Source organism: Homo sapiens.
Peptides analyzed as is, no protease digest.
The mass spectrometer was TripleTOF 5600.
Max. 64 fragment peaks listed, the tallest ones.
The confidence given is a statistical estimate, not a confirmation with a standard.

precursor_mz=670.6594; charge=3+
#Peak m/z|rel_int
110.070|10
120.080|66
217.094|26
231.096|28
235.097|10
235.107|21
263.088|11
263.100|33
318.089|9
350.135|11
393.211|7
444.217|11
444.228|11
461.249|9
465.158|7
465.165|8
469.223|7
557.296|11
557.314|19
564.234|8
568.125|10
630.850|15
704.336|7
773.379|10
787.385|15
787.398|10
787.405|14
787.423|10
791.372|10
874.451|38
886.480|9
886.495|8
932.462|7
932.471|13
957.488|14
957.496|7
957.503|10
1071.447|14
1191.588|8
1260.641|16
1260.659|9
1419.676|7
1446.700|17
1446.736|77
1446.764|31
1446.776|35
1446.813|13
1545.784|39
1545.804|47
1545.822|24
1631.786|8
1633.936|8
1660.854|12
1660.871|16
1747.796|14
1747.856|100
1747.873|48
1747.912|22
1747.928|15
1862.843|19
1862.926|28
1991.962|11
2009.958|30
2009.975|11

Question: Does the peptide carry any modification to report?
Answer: No, nothing to report.

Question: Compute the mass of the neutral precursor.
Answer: Taking the proton mass 1.00728 off the m/z and then multiplying by 3 gives 2008.956 Da.

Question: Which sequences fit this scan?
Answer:
1. FDSDVGEFRAVTELGRPD: 99%

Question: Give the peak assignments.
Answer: 120.080 (imm F) | 231.096 (y2) | 235.107 (a2) | 263.100 (b2) | 318.089 (internal DSD) | 350.135 (b3) | 444.217 (y4) | 465.165 (b4) | 557.296 (y5) | 564.234 (b5) | 630.850 (y11 2+) | 773.379 (y14 2+) | 787.398 (y7) | 874.451 (y16 2+) | 886.480 (y8) | 957.503 (y9) | 1260.659 (y11) | 1446.736 (y13) | 1545.804 (y14) | 1660.854 (y15) | 1747.856 (y16) | 1862.926 (y17) | 2009.958 (precursor)

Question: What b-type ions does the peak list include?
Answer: b2, b3, b4 and b5.

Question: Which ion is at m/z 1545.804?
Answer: That's y14 at m/z 1545.804, in other words the last 14 residues (VGEFRAVTELGRPD), charge 1+.